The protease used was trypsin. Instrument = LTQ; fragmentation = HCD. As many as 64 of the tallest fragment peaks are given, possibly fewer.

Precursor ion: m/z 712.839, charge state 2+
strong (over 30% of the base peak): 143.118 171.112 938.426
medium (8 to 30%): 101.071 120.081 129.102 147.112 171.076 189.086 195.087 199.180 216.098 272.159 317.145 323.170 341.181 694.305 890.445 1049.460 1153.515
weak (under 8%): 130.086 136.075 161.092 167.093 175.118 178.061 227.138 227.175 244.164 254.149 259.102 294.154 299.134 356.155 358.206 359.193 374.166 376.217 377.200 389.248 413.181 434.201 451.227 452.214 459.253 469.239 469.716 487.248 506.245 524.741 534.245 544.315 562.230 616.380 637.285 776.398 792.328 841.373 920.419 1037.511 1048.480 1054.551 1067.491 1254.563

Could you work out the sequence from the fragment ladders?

Converting the precursor at m/z 712.839 (2+) to neutral mass gives 1423.663 Da.

y series read C-terminus first; origin at water plus a proton (19.018):
y1 147.112: +128.094 = K
y3 377.200: +230.088 = perhaps E + T (order unknown)
y4 506.245: +129.045 = E
y5 637.285: +131.040 = M
y6 694.305: +57.020 = G
y7 841.373: +147.068 = F
y8 938.426: +97.053 = P
y10 1153.515: +215.089 = perhaps N + T, or Q + S (order unknown)
y11 1254.563: +101.048 = T
Taking the last y ion from MH+ leaves 170.11 = perhaps A + V, or G + L/I (order unknown)

Take a proton (1.007) as the start and read the b series from the N-terminus:
b2 171.112: +170.105 = perhaps A + V, or G + L/I (order unknown)
b3 272.159: +101.047 = T
b4 359.193: +87.034 = S
b5 487.248: +128.055 = Q
b(n) 1048.480: +561.232 = an unresolved gap
What is left from the last b ion to MH+ less water: 358.18 = an unresolved gap

The steps fix [170.105]TSQPFGME[230.088]K, where a mass stands for residues that they leave open.

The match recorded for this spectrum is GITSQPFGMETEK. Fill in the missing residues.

- GI: calculated 170.106, observed 170.105
- TE: calculated 230.090, observed 230.088
Its calculated mass is 1423.665 Da, and the precursor gives 1423.663.

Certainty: confident, 99%
Identified fragments: Q immonium = 101.071 | F immonium = 120.081 | y1-H2O = 129.102 | y1-NH3 = 130.086 | a2 = 143.118 | y1 = 147.112 | internal TS-CO = 161.092 | internal TS-H2O = 171.076 | b2 = 171.112 | internal TS = 189.086 | internal SQ = 216.098 | a3 = 244.164 | b3-H2O = 254.149 | b3 = 272.159 | internal TSQ-H2O = 299.134 | internal TSQ = 317.145 | b4-H2O = 341.181 | b4 = 359.193 | y3 = 377.200 | a5 = 459.253 | b5-H2O = 469.239 | y8++ = 469.716 | b5 = 487.248 | y4 = 506.245 | y9-H2O++ = 524.741 | internal PFGME = 562.230 | y5 = 637.285 | y6 = 694.305 | y7 = 841.373 | y8-H2O = 920.419 | y8 = 938.426 | b10 = 1048.480 | y9-NH3 = 1049.460 | y10 = 1153.515 | y11 = 1254.563